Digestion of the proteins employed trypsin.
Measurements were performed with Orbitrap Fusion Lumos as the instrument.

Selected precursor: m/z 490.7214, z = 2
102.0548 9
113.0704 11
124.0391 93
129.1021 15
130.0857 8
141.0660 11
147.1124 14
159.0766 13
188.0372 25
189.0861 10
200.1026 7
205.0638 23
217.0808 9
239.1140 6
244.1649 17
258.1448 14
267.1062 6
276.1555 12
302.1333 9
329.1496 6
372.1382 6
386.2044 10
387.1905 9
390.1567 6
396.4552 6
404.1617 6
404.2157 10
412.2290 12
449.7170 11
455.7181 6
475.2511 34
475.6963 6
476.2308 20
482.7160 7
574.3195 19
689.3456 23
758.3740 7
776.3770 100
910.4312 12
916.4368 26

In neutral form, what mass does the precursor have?
Taking the proton mass 1.00728 off the m/z and then multiplying by 2 gives 979.428 Da.

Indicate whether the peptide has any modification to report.
Yes - oxidation on M2.

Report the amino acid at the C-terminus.
Lysine, symbol K.

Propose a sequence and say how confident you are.
GM[Oxidation]SDVAQEK (0.99)

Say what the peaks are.
147.1124 = y1 | 276.1555 = y2 | 404.2157 = y3 | 475.2511 = y4 | 574.3195 = y5 | 689.3456 = y6 | 776.3770 = y7 | 205.0638 = b2 | 129.1021 = y1-H2O | 130.0857 = y1-NH3 | 258.1448 = y2-H2O | 386.2044 = y3-H2O | 387.1905 = y3-NH3 | 758.3740 = y7-H2O | 141.0660 = b2-CH4SO | 200.1026 = AQ internal | 302.1333 = SDV internal | 102.0548 = imm. E

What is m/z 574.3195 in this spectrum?
m/z 574.3195 is due to y5, that is, the last 5 residues (VAQEK), charge 1+.

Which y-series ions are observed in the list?
y1, y2, y3, y4, y5, y6 and y7.